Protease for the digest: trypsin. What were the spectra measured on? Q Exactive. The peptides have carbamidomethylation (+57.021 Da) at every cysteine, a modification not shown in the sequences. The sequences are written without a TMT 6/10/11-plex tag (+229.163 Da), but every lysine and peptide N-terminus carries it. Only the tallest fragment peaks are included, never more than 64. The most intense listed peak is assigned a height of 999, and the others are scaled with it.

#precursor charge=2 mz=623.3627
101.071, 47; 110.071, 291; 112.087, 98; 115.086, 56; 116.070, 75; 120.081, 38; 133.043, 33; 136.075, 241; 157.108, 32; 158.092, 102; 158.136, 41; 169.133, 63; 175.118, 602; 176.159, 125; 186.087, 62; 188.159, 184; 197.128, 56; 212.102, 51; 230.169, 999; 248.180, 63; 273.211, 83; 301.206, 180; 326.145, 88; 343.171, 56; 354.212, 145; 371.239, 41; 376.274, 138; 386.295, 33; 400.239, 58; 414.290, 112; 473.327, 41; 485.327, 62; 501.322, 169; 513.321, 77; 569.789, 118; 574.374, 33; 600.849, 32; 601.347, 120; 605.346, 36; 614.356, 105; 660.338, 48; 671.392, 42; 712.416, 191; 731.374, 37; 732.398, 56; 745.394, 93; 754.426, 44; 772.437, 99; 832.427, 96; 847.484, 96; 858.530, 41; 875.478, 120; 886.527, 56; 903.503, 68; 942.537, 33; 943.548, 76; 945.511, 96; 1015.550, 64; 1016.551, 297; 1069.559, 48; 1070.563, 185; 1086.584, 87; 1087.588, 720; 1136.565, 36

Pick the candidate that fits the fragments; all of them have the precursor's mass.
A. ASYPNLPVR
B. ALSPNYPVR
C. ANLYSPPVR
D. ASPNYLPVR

The answer is B, ALSPNYPVR.

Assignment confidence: 99%
Identified fragments: 112.087 -> imm(R-NH3), 136.075 -> imm(Y), 157.108 -> y1-H2O+, 158.092 -> y1-NH3+, 175.118 -> y1+, 230.169 -> whole tag, 273.211 -> a1+, 301.206 -> b1+, 354.212 -> y3-NH3+, 371.239 -> y3+, 386.295 -> a2+, 414.290 -> b2+, 473.327 -> a3+, 501.322 -> b3+, 614.356 -> p-H2O++, 712.416 -> b5+, 745.394 -> y6+, 832.427 -> y7+, 847.484 -> a6+, 875.478 -> b6+, 945.511 -> y8+